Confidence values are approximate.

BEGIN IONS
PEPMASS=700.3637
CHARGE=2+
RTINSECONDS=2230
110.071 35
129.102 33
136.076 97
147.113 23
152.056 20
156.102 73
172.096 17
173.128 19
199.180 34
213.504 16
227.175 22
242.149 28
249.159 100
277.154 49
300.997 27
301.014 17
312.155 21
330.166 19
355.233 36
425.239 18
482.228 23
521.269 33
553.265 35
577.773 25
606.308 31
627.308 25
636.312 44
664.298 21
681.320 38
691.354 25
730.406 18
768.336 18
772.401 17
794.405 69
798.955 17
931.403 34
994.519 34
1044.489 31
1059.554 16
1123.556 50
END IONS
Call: YLEK(+72.02)LQATM(+15.99)SK
Confidence: 90%
Molecular formula: C61H102N14O21S; Monoisotopic mass: 1398.7065 Da; Precursor error: +4.6 ppm; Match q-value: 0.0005; Measured neutral mass: 1398.713 Da
What each peak is: 249.159 a2 | 136.076 immonium Y | 794.405 y7 | 1123.556 y9 | 277.154 b2 | 681.320 y6 | 553.265 y5 | 994.519 y8 | 129.102 y1-H2O | 606.308 b4 | 242.149 internal LQ | 691.354 prec-H2O++ | 627.308 b10++ | 482.228 y4 | 147.113 y1 | 664.298 y6-NH3 | 312.155 internal EK(+72.02)-H2O | 330.166 internal EK(+72.02) | 730.406 y7-CH4SO

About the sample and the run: The sample was obtained from Frankliniella sp. BIOUG14947-G11. Sample details: material: whole insect; extract: anti-lactyllysine immunoaffinity enrichment. Digestion protease: trypsin. Which instrument and fragmentation? Q Exactive HF and HCD.